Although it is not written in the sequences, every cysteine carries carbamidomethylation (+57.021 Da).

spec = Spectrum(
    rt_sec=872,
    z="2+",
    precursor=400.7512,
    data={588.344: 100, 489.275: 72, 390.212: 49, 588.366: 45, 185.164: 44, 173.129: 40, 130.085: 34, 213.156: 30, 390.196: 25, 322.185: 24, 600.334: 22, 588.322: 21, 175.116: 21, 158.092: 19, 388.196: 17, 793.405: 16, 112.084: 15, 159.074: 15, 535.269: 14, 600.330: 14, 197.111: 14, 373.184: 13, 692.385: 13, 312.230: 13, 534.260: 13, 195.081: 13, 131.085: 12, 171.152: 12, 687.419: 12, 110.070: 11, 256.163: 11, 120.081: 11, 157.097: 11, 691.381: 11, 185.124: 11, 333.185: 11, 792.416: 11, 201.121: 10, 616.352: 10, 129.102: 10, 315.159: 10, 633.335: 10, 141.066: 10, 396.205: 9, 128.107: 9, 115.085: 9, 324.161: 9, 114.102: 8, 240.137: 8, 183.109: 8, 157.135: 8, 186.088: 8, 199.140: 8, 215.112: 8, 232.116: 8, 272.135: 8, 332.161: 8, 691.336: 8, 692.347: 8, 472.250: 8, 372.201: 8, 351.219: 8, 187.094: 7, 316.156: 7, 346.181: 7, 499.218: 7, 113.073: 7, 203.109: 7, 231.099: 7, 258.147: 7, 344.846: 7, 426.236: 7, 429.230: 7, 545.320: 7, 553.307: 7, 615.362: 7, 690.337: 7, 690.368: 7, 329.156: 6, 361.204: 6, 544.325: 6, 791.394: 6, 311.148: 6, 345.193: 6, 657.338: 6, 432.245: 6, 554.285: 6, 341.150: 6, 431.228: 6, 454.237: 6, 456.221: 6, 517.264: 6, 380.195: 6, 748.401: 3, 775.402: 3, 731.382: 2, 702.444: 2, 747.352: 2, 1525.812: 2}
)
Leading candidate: LVVVGTGR
Match confidence: very strong
Alternative assignments: n/a
Elemental formula: C35H65N11O10 | Theoretical neutral mass: 799.4916 Da | Error: -4.7 ppm | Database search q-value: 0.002 | Stretches of unproven order: T6-G7
Annotated peaks: 112.084 is imm(R-NH3); 158.092 is y1-NH3; 175.116 is y1; 185.164 is a2; 187.094 is y4-NH3++; 213.156 is b2; 215.112 is y2-NH3; 240.137 is internal-VGT-H2O; 256.163 is internal-VVG; 258.147 is internal-VGT; 312.230 is b3; 316.156 is y3-NH3; 333.185 is y3; 372.201 is y4-H2O; 373.184 is y4-NH3; 390.212 is y4; 472.250 is y5-NH3; 489.275 is y5; 588.344 is y6; 687.419 is y7

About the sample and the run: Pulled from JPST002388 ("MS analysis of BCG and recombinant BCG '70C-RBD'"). Recorded for this sample: organism: Mycobacterium bovis BCG; medium: Sauton medium; extract: SDS-PAGE gel band, in-gel trypsin digest. Cleavage enzyme: trypsin. Instrument: TripleTOF 5600.